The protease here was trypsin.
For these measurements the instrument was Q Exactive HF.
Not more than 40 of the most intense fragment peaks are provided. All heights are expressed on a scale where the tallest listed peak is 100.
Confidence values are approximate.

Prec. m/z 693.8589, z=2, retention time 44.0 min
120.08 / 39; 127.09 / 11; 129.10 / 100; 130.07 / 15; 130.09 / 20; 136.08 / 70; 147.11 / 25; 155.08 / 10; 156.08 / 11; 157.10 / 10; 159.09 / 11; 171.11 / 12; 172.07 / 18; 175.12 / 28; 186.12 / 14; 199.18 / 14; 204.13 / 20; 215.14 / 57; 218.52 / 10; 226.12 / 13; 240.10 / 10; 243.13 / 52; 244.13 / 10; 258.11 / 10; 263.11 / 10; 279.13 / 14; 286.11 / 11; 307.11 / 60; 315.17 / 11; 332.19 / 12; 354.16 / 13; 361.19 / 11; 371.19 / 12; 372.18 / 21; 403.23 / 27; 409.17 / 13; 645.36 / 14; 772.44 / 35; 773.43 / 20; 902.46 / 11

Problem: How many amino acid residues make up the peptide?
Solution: Number of residues: 12.

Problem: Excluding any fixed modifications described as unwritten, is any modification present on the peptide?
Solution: The answer is no.

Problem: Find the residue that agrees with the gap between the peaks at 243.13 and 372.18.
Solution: Delta = 129.05; match: glutamate (E) (residue mass 129.04).

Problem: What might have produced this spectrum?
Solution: LEELEQEIAQGK
Confidence in the match: 0.99

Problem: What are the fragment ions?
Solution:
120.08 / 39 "none"; 127.09 / 11 "none"; 129.10 / 100 "y1-H2O+"; 130.07 / 15 "none"; 130.09 / 20 "y1-NH3+"; 136.08 / 70 "none"; 147.11 / 25 "y1+"; 155.08 / 10 "none"; 156.08 / 11 "none"; 157.10 / 10 "none"; 159.09 / 11 "none"; 171.11 / 12 "none"; 172.07 / 18 "none"; 175.12 / 28 "none"; 186.12 / 14 "y2-H2O+"; 199.18 / 14 "none"; 204.13 / 20 "y2+"; 215.14 / 57 "a2+"; 218.52 / 10 "none"; 226.12 / 13 "none"; 240.10 / 10 "none"; 243.13 / 52 "b2+"; 244.13 / 10 "none"; 258.11 / 10 "none"; 263.11 / 10 "none"; 279.13 / 14 "none"; 286.11 / 11 "none"; 307.11 / 60 "none"; 315.17 / 11 "y3-NH3+"; 332.19 / 12 "y3+"; 354.16 / 13 "b3-H2O+"; 361.19 / 11 "none"; 371.19 / 12 "int LEQ"; 372.18 / 21 "b3+"; 403.23 / 27 "y4+"; 409.17 / 13 "none"; 645.36 / 14 "y6+"; 772.44 / 35 "none"; 773.43 / 20 "y7+"; 902.46 / 11 "y8+"

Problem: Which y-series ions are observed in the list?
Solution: y1, y2, y3, y4, y6, y7 and y8.